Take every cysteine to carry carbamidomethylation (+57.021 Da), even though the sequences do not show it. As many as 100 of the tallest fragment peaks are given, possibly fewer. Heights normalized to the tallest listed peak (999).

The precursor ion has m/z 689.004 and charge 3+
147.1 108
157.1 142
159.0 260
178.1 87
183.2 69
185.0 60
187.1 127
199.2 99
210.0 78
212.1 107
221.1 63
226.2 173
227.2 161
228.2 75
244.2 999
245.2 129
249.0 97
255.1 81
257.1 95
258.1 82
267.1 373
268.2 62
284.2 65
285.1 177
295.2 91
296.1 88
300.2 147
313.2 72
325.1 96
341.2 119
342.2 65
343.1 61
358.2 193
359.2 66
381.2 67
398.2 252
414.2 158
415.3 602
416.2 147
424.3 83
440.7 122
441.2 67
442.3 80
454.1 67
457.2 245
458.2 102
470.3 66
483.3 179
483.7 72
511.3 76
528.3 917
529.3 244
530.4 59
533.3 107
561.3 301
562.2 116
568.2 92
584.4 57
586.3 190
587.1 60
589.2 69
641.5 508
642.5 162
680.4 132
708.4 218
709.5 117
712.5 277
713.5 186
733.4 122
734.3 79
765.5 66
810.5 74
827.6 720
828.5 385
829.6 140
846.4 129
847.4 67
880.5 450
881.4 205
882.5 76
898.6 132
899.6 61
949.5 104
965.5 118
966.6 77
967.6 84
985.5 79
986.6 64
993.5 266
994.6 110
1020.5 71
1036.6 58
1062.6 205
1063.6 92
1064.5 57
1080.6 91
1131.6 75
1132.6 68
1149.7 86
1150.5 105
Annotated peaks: y_1+ +K = 147.1; y_2+ +P = 244.2; y_3+ +N = 358.2; y_4+ +G = 415.3; y_5+ +L = 528.3; y_6+ +I = 641.5; y_7+ +A = 712.5; y_8+ +D = 827.6; y_9+ +A = 898.6; y_10+ +S = 985.5; b_2+ +FF = 295.2; b_3+ +E = 424.3; b_4+ +H = 561.3; b_5+ +F = 708.4; b_6+ +G = 765.5; b_7+ +D = 880.5; b_8+ +L = 993.5; b_9+ +S = 1080.6; y_2-H2O+ = 226.2; y_3-NH3+ = 341.2; y_4-NH3+ = 398.2; y_8-NH3+ = 810.5; a_2+ = 267.1; a_4+ = 533.3; a_5+ = 680.4; a_8+ = 965.5; y_3+ 13C = 359.2; y_4+ 13C = 416.2; y_5+ 13C = 529.3; b_4+ 13C = 562.2; y_6+ 13C = 642.5; b_5+ 13C = 709.5; y_8+ 13C = 828.5; b_7+ 13C = 881.4; y_9+ 13C = 899.6; b_8+ 13C = 994.6
Peptide call: FFEHFGDLSSADAILGNPK - 0.99
Elemental formula: C95H137N23O29
Theoretical neutral mass: 2063.9953 Da
Intensity explained: 59%
Observed mass: 2063.990 Da
Order not fixed by the main ion series: none

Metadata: Digested with trypsin. Fragmentation = HCD. Fragment tolerance: 0.5 m/z.